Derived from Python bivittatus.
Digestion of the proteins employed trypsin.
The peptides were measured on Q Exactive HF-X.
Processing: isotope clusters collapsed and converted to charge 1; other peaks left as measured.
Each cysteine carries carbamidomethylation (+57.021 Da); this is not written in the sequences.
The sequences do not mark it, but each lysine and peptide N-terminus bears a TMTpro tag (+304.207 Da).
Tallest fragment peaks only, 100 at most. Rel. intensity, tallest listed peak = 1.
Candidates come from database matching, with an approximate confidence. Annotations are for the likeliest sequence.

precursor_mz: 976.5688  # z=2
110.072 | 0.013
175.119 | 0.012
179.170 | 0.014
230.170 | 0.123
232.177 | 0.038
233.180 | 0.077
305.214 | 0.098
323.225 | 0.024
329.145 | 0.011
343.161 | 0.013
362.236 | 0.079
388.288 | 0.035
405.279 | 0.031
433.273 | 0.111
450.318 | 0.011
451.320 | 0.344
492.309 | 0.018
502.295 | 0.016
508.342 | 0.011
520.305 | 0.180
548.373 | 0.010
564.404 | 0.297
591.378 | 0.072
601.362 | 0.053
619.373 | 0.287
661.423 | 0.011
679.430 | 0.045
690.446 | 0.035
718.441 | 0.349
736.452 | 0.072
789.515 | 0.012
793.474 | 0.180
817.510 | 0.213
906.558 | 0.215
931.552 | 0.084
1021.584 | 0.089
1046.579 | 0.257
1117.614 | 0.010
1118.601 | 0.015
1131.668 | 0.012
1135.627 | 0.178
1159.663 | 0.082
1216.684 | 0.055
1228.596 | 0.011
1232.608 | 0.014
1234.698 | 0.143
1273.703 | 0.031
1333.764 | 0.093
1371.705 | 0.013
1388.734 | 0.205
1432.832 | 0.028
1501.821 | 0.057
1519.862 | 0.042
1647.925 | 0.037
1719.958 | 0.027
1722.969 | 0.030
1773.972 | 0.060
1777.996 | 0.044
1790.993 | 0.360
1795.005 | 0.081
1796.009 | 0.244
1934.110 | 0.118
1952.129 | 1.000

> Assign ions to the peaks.
451.320 -> y1 +K, 564.404 -> y2 +I, 679.430 -> y3 +D, 736.452 -> y4 +G, 793.474 -> y5 +G, 906.558 -> y6 +L, 1021.584 -> y7 +D, 1135.627 -> y8 +N, 1234.698 -> y9 +V, 1333.764 -> y10 +V, 1432.832 -> y11 +V, 1519.862 -> y12 +S, 362.236 -> b1 +G, 433.273 -> b2 +A, 520.305 -> b3 +S, 619.373 -> b4 +V, 718.441 -> b5 +V, 817.510 -> b6 +V, 931.552 -> b7 +N, 1046.579 -> b8 +D, 1159.663 -> b9 +L, 1216.684 -> b10 +G, 1273.703 -> b11 +G, 1388.734 -> b12 +D, 1501.821 -> b13 +I, 661.423 -> y3-H2O, 1117.614 -> y8-H2O, 1118.601 -> y8-NH3, 502.295 -> b3-H2O, 601.362 -> b4-H2O, 1371.705 -> b12-NH3, 405.279 -> a2, 492.309 -> a3, 591.378 -> a4, 690.446 -> a5, 789.515 -> a6, 1131.668 -> a9, 1952.129 -> parent, 329.145 -> internal VND, 343.161 -> internal NDL, 305.214 -> intact tag

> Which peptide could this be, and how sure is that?
GASVVVNDLGGDIK, secure, 99%

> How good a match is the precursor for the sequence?
Error -0.3 ppm vs. calculated m/z 976.5690.

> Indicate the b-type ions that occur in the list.
b1, b2, b3, b4, b5, b6, b7, b8, b9, b10, b11, b12 and b13.

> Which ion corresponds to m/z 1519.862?
Peak at m/z 1519.862, assigned y12: the last 12 residues (SVVVNDLGGDIK), charge 1+.